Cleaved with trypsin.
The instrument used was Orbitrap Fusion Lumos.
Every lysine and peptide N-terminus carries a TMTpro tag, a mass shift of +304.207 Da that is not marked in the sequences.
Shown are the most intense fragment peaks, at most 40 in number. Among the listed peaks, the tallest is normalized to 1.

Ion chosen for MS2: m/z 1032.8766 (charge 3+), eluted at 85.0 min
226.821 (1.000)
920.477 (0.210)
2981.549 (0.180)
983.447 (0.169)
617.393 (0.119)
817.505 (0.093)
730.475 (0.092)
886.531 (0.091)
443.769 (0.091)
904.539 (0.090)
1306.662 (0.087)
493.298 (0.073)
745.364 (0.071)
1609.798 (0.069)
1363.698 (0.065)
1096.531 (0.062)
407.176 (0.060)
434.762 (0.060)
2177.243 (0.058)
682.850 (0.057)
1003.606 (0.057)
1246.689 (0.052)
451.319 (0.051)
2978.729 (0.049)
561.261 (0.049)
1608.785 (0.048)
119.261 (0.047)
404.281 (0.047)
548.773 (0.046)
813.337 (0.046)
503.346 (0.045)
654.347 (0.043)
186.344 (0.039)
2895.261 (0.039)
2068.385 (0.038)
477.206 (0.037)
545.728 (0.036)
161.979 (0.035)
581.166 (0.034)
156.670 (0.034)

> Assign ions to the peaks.
561.261 y4, 813.337 y6 +HD, 407.176 y6^2, 983.447 y8 +GL, 1096.531 y9 +L, 548.773 y9^2, 1306.662 y11 +PI, 1363.698 y12 +G, 1608.785 y15 +SGT, 404.281 b1 +V, 503.346 b2 +V, 617.393 b3 +N, 730.475 b4 +L, 817.505 b5 +S, 904.539 b6 +S, 1003.606 b7 +V, 1246.689 b10 +GAD, 886.531 b6-H2O, 1609.798 y15 iso1

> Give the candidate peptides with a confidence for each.
- VVNLSSVGADLESGTGPILGLHDQEER 99%

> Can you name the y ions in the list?
y4, y6, y8, y9, y11, y12 and y15.

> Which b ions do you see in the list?
b1, b2, b3, b4, b5, b6, b7 and b10.

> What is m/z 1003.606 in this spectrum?
The peak at m/z 1003.606 is the ion b7, which here means the first 7 residues (VVNLSSV), charge 1+.